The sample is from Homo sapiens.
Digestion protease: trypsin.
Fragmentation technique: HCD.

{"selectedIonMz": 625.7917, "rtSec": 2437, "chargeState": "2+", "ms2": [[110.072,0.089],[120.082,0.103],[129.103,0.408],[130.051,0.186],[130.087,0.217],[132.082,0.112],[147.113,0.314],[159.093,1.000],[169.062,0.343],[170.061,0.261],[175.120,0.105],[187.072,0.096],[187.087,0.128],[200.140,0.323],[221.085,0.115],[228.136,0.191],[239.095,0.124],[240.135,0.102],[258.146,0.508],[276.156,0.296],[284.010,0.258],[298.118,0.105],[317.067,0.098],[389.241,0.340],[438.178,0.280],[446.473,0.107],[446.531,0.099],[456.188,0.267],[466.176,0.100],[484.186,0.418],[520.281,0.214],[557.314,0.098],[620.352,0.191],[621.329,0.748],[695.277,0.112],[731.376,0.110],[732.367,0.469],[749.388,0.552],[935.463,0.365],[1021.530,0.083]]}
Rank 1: EGEWQTMIQ[+0.9840]K
Probability correct: 99%
Chemical formula: C54H83N13O19S; Monoisotopic mass: 1249.5649 Da; Precursor error: +3.2 ppm; Intensity explained: 64%; Protein: Ran-binding protein 9 (RANBP9, Q96S59); Position in protein: 362-371; Taxon: Homo sapiens; Neutral mass: 1249.569 Da; Order taken from the database: E1-G2
Peaks accounted for: 159.093 (W immonium) | 621.329 (y5) | 749.388 (y6) | 258.146 (y2-H2O) | 732.367 (y6-NH3) | 484.186 (b4-H2O) | 129.103 (y1-H2O) | 935.463 (y7) | 169.062 (b2-H2O) | 389.241 (y3) | 147.113 (y1) | 276.156 (y2) | 130.087 (y1-NH3) | 520.281 (y4) | 731.376 (y6-H2O) | 187.072 (b2)